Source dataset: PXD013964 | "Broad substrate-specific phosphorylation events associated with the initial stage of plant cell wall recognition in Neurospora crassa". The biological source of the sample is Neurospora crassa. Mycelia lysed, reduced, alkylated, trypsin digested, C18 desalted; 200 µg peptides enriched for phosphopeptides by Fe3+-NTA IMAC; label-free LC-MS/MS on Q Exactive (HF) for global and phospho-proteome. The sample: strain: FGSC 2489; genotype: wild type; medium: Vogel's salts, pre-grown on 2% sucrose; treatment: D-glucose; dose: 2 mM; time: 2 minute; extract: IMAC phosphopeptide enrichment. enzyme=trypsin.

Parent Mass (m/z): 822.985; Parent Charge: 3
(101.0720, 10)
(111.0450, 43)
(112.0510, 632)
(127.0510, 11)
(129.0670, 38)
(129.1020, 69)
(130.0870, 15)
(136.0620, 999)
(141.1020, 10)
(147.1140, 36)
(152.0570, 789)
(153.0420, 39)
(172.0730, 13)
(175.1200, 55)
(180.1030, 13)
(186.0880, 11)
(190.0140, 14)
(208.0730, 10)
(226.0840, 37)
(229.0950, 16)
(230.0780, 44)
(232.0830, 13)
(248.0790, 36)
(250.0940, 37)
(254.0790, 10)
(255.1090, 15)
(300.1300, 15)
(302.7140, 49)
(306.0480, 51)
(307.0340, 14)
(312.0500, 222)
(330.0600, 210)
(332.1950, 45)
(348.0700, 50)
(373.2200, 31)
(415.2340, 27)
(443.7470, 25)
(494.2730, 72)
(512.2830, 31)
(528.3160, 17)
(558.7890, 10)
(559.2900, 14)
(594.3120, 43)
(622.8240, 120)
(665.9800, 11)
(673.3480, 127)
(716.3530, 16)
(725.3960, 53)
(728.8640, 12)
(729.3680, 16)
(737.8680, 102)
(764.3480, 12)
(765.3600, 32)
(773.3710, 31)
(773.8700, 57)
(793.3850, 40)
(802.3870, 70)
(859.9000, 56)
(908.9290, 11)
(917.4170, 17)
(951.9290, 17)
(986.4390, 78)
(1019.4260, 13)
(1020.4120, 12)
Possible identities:
1. AGGNS[Phospho]S[Phospho]DDEETGAETGAGTARPTR: confident, 99%
Monoisotopic mass: 2465.9333 Da; Bond coverage: 16 of 23; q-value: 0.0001; Protein: SEP-domain-containing protein (NCU01100, Q1K877); Precursor neutral mass: 2465.933 Da; Order taken from the database: A1-G2, A17-R21, P22-T23
Peak identities:
y1 175.1200
y3 373.2200
y8^2 415.2340
y9^2 443.7470
y10^2 494.2730
y11^2 558.7890
y12^2 594.3120
y13^2 622.8240
y14^2 673.3480
y15^2 737.8680
y16^2 802.3870
y17^2 859.9000
y18^2 917.4170
b2 129.0670
b3 186.0880
b4 300.1300
y15-H2O^2 728.8640
y16-H2O^2 793.3850
y19-H3PO4^2 951.9290
a2 101.0720
y11^2 M+1 559.2900
y15-H2O^2 M+1 729.3680